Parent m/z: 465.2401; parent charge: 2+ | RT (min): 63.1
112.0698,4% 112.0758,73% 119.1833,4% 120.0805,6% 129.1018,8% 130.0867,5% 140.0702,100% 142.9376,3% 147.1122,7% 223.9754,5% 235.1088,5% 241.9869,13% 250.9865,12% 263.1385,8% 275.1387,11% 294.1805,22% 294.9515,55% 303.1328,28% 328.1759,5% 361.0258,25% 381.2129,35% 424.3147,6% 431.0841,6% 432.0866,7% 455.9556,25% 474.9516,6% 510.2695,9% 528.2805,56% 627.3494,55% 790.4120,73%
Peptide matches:
  [Acetyl]-PYVFSFK, probability 99%
Modified residues: acetylation on the N-terminus | Elemental formula: C48H64N8O11 | Theoretical neutral mass: 928.4695 Da | Source protein: Odontogenic ameloblast-associated protein (ODAM, A1E959) | Measured neutral mass: 928.466 Da | Order not fixed by the main ion series: none
Fragment assignments: a1 at 112.0758, immonium F at 120.0805, y1-18 at 129.1018, y1-17 at 130.0867, b1 at 140.0702, y1 at 147.1122, int FS at 235.1088, int YV at 263.1385, a2 at 275.1387, y2 at 294.1805, b2 at 303.1328, y3 at 381.2129, y4-18 at 510.2695, y4 at 528.2805, y5 at 627.3494, y6 at 790.4120

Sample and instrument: The sample under study is from Homo sapiens. Peptide fragmentation: HCD.